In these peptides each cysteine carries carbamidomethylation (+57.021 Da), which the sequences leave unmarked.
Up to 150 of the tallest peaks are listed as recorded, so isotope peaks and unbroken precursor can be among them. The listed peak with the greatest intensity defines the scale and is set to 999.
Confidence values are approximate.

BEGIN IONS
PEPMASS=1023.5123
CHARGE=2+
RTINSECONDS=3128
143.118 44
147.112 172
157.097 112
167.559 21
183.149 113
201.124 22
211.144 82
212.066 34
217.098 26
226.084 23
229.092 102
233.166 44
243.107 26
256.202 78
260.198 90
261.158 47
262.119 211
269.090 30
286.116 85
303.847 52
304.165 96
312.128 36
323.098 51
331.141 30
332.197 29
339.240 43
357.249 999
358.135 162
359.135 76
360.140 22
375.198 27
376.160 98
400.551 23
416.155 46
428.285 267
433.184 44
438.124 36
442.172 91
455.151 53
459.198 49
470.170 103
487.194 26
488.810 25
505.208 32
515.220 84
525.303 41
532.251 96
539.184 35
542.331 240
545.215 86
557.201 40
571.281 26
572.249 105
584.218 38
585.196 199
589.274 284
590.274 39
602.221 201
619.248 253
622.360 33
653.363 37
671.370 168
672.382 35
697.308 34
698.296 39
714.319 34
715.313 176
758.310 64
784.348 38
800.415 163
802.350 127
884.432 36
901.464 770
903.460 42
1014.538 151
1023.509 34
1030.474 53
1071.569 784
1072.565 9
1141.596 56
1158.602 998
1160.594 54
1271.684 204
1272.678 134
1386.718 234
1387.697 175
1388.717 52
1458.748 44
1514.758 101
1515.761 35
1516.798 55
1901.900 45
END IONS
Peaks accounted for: 147.112 = y1 | 260.198 = y2 | 357.249 = y3 | 428.285 = y4 | 542.331 = y5 | 671.370 = y6 | 800.415 = y7 | 901.464 = y8 | 1014.538 = y9 | 1071.569 = y10 | 1158.602 = y11 | 1271.684 = y12 | 1386.718 = y13 | 1514.758 = y15 | 157.097 = b1 | 304.165 = b2 | 532.251 = b4 | 589.274 = b5 | 339.240 = y3-H2O | 525.303 = y5-NH3 | 653.363 = y6-H2O | 884.432 = y8-NH3 | 515.220 = b4-NH3 | 572.249 = b5-NH3 | 758.310 = b7-NH3 | 1023.509 = prec 2+ | 183.149 = internal PL-CO | 201.124 = internal LS | 211.144 = internal PL | 229.092 = internal NN | 243.107 = internal NGA | 262.119 = internal FN | 286.116 = internal NNG | 358.135 = internal NGAD | 360.140 = internal TEE | 376.160 = internal FNN | 433.184 = internal FNNG | 359.135 = internal NGAD iso1 | 590.274 = b5 iso1 | 1072.565 = y10 iso1 | 1272.678 = y12 iso1 | 1515.761 = y15 iso1
Sequence: [+43.0058]-IFNNGADLSGITEENAPLK
Confidence in the match: moderate, 65%
Observed mass: 2045.010 Da

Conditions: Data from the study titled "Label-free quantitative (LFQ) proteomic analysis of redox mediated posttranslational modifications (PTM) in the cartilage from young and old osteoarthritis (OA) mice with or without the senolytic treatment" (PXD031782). The sample originates from Mus musculus. The study asks whether intra-articular senolytic treatment (UBX0101, a p53/MDM2 interaction inhibitor) changes oxidative post-translational modifications (advanced glycation and lipoxidation end products) and protein abundance in knee joint cartilage of young and aged mice with surgically induced osteoarthritis. Young (10 week) and aged (19 month) male mice received anterior cruciate ligament transection and then vehicle or UBX0101 injections, and cartilage proteins were analysed by label-free proteomics. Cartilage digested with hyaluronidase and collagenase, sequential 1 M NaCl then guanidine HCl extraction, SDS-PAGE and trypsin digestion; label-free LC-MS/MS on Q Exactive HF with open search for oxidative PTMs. Sample conditions: strain: C57BL/6; material: knee joint cartilage; health: osteoarthritis (anterior cruciate ligament transection). enzyme=trypsin. Run on Q Exactive HF.